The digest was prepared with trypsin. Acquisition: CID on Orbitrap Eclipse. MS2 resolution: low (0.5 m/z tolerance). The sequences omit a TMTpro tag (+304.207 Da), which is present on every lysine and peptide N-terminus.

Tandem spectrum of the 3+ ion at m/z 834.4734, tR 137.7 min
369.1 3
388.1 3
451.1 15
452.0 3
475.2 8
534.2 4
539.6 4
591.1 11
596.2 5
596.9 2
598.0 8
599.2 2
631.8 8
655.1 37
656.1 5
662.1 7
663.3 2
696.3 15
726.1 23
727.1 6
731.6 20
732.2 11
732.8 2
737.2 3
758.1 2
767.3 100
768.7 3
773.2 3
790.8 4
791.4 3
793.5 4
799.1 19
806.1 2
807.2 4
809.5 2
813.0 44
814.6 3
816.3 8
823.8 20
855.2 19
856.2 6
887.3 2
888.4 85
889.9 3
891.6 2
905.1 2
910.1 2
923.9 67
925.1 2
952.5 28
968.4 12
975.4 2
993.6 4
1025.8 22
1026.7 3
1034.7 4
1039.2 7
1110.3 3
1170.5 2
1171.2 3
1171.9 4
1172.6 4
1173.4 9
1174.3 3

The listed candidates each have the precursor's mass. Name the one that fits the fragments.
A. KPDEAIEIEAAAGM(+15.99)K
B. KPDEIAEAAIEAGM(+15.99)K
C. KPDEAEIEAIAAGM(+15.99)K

B
The number of matched b and y ions is 15 for A, 22 for B and 15 for C.

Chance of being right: 99%
Peaks accounted for: 369.1 [b1²⁺] | 451.1 [y1] | 452.0 [y1 M+1] | 475.2 [b3²⁺] | 539.6 [b4²⁺] | 655.1 [y3] | 656.1 [y3 M+1] | 696.3 [b7²⁺] | 726.1 [y4] | 727.1 [y4 M+1] | 731.6 [b8²⁺] | 737.2 [b1] | 767.3 [b9²⁺] | 816.3 [b2-H2O] | 823.8 [b10²⁺] | 855.2 [y5] | 856.2 [y5 M+1] | 888.4 [b11²⁺] | 923.9 [b12²⁺] | 952.5 [b13²⁺] | 968.4 [y6] | 1025.8 [b14²⁺] | 1039.2 [y7] | 1110.3 [y8] | 1173.4 [b5-H2O] | 1174.3 [b5-H2O M+1]